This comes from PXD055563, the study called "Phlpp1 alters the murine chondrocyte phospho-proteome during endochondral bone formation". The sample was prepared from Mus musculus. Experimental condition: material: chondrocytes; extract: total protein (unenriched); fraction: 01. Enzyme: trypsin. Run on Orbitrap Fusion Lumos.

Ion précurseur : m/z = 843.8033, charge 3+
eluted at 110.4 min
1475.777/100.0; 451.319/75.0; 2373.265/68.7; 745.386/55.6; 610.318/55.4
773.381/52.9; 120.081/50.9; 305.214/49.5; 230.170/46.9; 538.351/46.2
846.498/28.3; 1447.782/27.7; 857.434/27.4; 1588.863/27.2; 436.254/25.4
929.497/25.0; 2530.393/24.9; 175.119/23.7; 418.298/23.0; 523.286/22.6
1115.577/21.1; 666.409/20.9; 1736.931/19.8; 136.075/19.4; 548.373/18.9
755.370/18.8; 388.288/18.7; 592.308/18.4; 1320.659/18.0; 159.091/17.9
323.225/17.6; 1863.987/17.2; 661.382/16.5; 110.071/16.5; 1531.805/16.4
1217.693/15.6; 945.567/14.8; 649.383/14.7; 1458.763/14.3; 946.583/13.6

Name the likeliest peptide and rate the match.
1. [+304.2071]-LQDREWLTELFQQSK[+304.2071] | 99%

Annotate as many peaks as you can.
F immonium 120.08
W immonium 159.09
tag ion 305.21
b1 418.30
y1 451.32
y2 538.35
y3-NH3 649.38
b3 661.38
y3 666.41
b5-NH3 929.50
b6-NH3 1115.58
a9 1447.78
b9-NH3 1458.76
b9 1475.78
b10 1588.86
b12 1863.99

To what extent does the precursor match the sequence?
By calculation the m/z is 843.8034, which means an error of -0.1 ppm.

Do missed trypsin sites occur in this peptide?
The number of missed sites is 1: after R4.